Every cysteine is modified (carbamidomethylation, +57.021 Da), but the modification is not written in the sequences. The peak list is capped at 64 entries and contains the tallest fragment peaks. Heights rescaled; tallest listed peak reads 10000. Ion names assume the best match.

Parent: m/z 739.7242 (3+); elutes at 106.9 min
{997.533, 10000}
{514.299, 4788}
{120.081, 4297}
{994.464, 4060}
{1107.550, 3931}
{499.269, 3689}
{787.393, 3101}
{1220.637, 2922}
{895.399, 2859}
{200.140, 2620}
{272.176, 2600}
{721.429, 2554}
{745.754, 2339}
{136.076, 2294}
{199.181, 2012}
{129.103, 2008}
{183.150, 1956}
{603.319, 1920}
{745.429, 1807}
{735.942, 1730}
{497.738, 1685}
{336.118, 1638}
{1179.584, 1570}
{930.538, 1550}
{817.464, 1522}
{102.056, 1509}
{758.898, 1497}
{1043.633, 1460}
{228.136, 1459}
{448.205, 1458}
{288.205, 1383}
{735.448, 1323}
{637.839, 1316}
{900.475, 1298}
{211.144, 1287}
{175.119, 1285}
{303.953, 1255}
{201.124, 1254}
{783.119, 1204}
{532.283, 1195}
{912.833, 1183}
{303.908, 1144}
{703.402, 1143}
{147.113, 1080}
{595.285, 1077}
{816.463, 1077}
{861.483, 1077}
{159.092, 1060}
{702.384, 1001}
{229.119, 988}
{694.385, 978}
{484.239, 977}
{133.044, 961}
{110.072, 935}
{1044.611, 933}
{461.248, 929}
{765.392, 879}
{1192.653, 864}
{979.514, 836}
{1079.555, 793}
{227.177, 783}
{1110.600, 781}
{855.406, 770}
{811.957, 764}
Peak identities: y1 +R = 175.119; y2 +L = 288.205; y4 +PE = 514.299; y7 +GTD = 787.393; y8 +L = 900.475; y9 +P = 997.533; y9++ = 499.269; b7 = 895.399; b7++ = 448.205; b8 +V = 994.464; b8++ = 497.738; b9 +L = 1107.550; b10 +L = 1220.637; y9-H2O = 979.514; a9 = 1079.555; LP-CO internal = 183.150; LL-CO internal = 199.181; EV-CO internal = 201.124; LP internal = 211.144; LL internal = 227.177; EV internal = 229.119; PLGTD internal = 484.239; Imm-E = 102.056; Imm-Y = 136.076
Proposed sequence: MRDSYIEVLLPLGTDPELR
Probability correct: 0.99
Formula: C98H161N25O31S
Intensity explained: 50%
Protein's organism: Mus musculus
Neutral mass: 2216.151 Da
Order not shown by the fragments: M1-E7, G13-D15, P16-E17

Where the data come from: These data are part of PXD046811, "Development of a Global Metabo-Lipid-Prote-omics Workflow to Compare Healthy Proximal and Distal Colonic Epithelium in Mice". Sample source (organism): Mus musculus. Digestion of the proteins employed trypsin. For these measurements the instrument was Q Exactive HF-X and fragmentation was done by HCD.